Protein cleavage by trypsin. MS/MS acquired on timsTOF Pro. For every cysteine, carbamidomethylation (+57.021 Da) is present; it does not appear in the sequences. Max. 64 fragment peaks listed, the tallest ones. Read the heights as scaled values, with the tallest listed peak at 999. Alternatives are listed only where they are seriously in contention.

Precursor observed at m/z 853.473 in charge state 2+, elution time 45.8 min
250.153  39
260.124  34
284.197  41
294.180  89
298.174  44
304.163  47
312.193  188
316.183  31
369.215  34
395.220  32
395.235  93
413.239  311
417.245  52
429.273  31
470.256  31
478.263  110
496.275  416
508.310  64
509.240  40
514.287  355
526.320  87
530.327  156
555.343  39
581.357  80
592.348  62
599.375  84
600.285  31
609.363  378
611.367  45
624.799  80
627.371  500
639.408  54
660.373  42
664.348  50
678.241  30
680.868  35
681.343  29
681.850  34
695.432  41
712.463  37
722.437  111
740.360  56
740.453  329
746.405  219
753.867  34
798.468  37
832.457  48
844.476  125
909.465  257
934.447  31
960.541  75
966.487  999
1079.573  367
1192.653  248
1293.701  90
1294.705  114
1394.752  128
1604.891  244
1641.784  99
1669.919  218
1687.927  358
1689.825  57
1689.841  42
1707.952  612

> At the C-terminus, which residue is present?
R = arginine.

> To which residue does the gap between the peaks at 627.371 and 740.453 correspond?
For a gap of 113.082, the match is leucine or isoleucine (L/I), with residue mass 113.084.

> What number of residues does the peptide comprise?
15 amino acid residues.

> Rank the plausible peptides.
TPLTTIIGYSELLER [99%]

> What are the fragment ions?
- a3, 284.197
- b3-H2O, 294.180
- y2, 304.163
- b3, 312.193
- b4, 413.239
- y3, 417.245
- LTTI internal, 429.273
- b5-H2O, 496.275
- b5, 514.287
- PLTTI internal, 526.320
- y4, 530.327
- a6, 599.375
- b6-H2O, 609.363
- b6, 627.371
- PLTTII internal, 639.408
- a7, 712.463
- b7-H2O, 722.437
- b7, 740.453
- y6, 746.405
- p-H2O²⁺, 844.476
- y7, 909.465
- b9, 960.541
- y8, 966.487
- y9, 1079.573
- y10, 1192.653
- y11, 1293.701
- y11 iso1, 1294.705
- y12, 1394.752
- y14, 1604.891

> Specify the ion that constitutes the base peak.
The peak at m/z 966.487 is y8: the last 8 residues (GYSELLER), charge 1+.